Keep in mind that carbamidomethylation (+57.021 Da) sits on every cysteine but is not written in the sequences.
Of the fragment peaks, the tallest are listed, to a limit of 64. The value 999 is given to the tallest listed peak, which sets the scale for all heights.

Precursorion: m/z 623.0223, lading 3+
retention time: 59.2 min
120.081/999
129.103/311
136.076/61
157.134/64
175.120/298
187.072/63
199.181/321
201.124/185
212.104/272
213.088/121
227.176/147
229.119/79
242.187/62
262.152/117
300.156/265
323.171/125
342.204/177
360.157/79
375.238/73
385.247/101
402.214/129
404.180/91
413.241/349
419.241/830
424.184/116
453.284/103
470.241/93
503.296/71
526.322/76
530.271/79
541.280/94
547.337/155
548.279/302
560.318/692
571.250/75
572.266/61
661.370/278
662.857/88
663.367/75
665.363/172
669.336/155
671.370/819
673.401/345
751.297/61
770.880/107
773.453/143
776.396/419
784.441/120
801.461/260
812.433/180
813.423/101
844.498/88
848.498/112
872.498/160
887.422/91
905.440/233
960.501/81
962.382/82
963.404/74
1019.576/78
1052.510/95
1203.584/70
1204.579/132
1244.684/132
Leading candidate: LIDALPPGAFAQLGQLSR
Conf.: 0.99
Molecular formula: C85H139N23O24
Explained intensity: 55%
Cleavages seen: 14 of 17
Protein: Leucine-rich repeat and fibronectin type-III domain-containing protein 4 (LRFN4, Q6PJG9)
Organism: Homo sapiens
Measured neutral mass: 1866.045 Da
Order taken from the database: P7-A9
Interpreted peaks: {"immonium F": 120.08, "y1": 175.12, "int(DA)": 187.07, "a2": 199.18, "int(LS)": 201.12, "b2": 227.18, "int(ID)": 229.12, "y2": 262.15, "int(IDA)": 300.16, "int(PPGA)": 323.17, "b3": 342.20, "y3": 375.24, "a4": 385.25, "b4": 413.24, "int(PPGAF)": 470.24, "y4": 503.30, "b5": 526.32, "int(PPGAFA)": 541.28, "y5": 560.32, "y13-NH3++": 662.86, "y13++": 671.37, "y6": 673.40, "y7-NH3": 784.44, "y7": 801.46, "y16-NH3++": 812.43, "b9": 848.50, "y8": 872.50, "y9": 1019.58, "y12": 1244.68}

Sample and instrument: Taxonomy: Homo sapiens. Dissociation method: HCD.